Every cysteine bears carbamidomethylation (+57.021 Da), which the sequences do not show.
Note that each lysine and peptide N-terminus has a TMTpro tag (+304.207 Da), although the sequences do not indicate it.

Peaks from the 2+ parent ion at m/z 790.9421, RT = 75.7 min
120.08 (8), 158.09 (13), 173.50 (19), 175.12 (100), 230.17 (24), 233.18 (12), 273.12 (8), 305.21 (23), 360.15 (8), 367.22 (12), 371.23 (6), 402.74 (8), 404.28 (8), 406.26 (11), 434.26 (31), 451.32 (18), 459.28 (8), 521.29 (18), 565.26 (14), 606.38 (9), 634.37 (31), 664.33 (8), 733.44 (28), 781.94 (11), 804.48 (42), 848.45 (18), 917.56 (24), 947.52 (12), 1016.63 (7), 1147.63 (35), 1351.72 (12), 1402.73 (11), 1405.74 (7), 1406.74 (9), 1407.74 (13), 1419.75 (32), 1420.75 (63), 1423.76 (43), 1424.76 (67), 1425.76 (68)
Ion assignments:
m/z 158.09: y1-NH3+
m/z 175.12: y1+
m/z 273.12: y2-NH3+
m/z 305.21: tag ion
m/z 360.15: y3-NH3+
m/z 371.23: internal SLVA
m/z 406.26: a1+
m/z 434.26: b1+
m/z 521.29: b2+
m/z 565.26: y5+
m/z 606.38: a3+
m/z 634.37: b3+
m/z 664.33: y6+
m/z 733.44: b4+
m/z 781.94: precursor-H2O++
m/z 804.48: b5+
m/z 848.45: y8+
m/z 917.56: b6+
m/z 947.52: y9+
m/z 1016.63: b7+
m/z 1147.63: y11+
What it could be:
* ESLVALVSTSDR [almost certain, 99%]
Mods: only the fixed ones; Elemental formula: C61[13C]7H118N16[15N]2O24; Monoisotopic mass: 1579.8742 Da; Backbone bonds with an ion: 8 of 11; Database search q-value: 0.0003; Protein match: Protocadherin-8 (Pcdh8, D3ZE55); Residues: 408-419; Precursor neutral mass: 1579.870 Da; Residues whose order the peaks leave open: S8-D11

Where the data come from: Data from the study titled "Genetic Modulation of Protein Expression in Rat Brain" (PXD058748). Sample species: Rattus norvegicus. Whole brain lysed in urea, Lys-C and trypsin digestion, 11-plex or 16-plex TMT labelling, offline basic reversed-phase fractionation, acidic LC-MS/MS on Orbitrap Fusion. Sample details: material: whole brain. The protease here was trypsin. MS/MS on Orbitrap Fusion, fragmentation by HCD.